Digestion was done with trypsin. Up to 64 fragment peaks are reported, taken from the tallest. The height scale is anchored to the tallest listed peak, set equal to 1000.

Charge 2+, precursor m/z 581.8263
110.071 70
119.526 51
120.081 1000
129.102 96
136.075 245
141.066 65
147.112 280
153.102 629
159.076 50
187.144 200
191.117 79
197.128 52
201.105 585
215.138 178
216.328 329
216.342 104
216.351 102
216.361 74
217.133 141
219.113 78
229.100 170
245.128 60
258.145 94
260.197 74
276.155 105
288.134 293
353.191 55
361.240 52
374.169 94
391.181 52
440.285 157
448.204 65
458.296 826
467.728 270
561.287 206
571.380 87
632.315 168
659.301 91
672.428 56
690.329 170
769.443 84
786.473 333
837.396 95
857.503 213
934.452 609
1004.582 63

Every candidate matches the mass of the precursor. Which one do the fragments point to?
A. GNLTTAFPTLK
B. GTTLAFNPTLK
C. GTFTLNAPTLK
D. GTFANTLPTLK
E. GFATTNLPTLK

The answer is D. Totals of matched b and y ions: 4 for A, 6 for B, 7 for C, 10 for D and 6 for E.

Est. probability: 99%
Annotation: 120.081 [immonium F], 129.102 [y1-H2O], 141.066 [b2-H2O], 147.112 [y1], 159.076 [b2], 187.144 [internal-TL-CO], 191.117 [internal-FA-CO], 197.128 [internal-TL-H2O], 215.138 [internal-TL], 219.113 [internal-FA], 260.197 [y2], 288.134 [b3-H2O], 361.240 [y3], 440.285 [y4-H2O], 458.296 [y4], 571.380 [y5], 672.428 [y6], 769.443 [y7-NH3], 786.473 [y7], 857.503 [y8], 1004.582 [y9]